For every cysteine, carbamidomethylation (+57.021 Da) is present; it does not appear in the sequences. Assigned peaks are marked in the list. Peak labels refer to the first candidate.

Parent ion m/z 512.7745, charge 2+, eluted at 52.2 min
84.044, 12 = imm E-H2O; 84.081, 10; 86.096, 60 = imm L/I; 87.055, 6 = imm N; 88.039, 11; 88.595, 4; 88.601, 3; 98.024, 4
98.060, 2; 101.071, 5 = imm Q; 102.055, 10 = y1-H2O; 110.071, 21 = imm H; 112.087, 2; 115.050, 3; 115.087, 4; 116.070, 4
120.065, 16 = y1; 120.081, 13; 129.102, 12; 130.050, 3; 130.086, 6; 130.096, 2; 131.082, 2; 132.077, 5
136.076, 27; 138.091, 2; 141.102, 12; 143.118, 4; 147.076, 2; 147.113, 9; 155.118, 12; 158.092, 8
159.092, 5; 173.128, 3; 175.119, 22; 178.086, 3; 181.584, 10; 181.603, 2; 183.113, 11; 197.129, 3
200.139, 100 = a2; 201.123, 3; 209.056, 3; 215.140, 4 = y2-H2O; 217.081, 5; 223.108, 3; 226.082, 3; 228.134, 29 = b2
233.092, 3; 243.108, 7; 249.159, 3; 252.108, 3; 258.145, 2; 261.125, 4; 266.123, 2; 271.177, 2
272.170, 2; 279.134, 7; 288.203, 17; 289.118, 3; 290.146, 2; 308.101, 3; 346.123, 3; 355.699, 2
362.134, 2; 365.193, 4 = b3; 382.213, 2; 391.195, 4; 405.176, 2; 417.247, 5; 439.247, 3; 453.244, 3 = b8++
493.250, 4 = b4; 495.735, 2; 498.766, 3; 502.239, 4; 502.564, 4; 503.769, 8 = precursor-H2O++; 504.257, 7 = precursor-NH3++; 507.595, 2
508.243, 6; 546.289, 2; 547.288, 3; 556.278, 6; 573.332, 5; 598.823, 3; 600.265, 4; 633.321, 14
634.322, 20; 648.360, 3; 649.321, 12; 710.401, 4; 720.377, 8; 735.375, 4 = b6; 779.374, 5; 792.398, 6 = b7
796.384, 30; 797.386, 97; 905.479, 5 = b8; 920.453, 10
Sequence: LNHQLEGLT (prob. 50%)
Neutral mass: 1023.534 Da

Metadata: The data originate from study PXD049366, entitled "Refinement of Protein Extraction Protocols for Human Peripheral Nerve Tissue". The sample was obtained from Homo sapiens. Sample details: material: sural nerve tissue, fresh frozen; extract: RIPA buffer then 8 M urea, Bullet Blender; dose: 4700 µg tissue. Digestion of the proteins employed trypsin. Fragmentation: HCD; instrument: Orbitrap Eclipse.